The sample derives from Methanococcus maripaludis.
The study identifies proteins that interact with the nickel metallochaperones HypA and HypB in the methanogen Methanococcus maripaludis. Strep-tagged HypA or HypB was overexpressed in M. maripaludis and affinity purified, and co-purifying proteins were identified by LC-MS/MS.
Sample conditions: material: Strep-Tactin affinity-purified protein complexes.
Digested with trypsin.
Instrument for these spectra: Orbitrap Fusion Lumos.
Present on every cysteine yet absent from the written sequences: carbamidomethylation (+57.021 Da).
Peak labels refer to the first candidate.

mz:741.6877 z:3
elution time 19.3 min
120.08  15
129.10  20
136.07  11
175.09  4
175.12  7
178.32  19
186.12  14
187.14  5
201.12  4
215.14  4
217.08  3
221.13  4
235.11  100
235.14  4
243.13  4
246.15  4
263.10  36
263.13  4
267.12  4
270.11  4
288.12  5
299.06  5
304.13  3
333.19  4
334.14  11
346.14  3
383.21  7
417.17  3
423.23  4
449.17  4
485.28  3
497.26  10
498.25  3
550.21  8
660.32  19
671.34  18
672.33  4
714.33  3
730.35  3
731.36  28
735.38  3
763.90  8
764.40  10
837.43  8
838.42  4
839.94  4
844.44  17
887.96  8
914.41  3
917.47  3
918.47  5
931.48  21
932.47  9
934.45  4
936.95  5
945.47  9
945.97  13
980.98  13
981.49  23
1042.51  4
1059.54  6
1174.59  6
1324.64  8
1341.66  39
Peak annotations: 175.12 (y1); 246.15 (y2); 383.21 (y3); 497.26 (y4); 660.32 (y5); 731.36 (y6); 844.44 (y7); 931.48 (y8); 1059.54 (y9); 1341.66 (y12); 671.34 (y12^2); 735.38 (y13^2); 763.90 (y14^2); 837.43 (y15^2); 887.96 (y16^2); 945.47 (y17^2); 980.98 (y18^2); 263.10 (b2); 334.14 (b3); 449.17 (b4); 550.21 (b5); 714.33 (y6-NH3); 1042.51 (y9-NH3); 1324.64 (y12-NH3); 936.95 (y17-NH3^2); 235.11 (a2); 186.12 (int GK); 201.12 (int SL); 270.11 (int ADT-H2O); 288.12 (int ADT); 333.19 (int FGK); 120.08 (imm(F)); 136.07 (imm(Y)); 764.40 (y14^2 isotope); 945.97 (y17^2 isotope); 981.49 (y18^2 isotope)
Best match: DFADTFGKPANQSLAYNHAR
Confidence: 99%
Chemical formula: C98H143N29O31
Matched intensity: 78%
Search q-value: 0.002
Residues the ladder does not order: D1-F2, P9-N11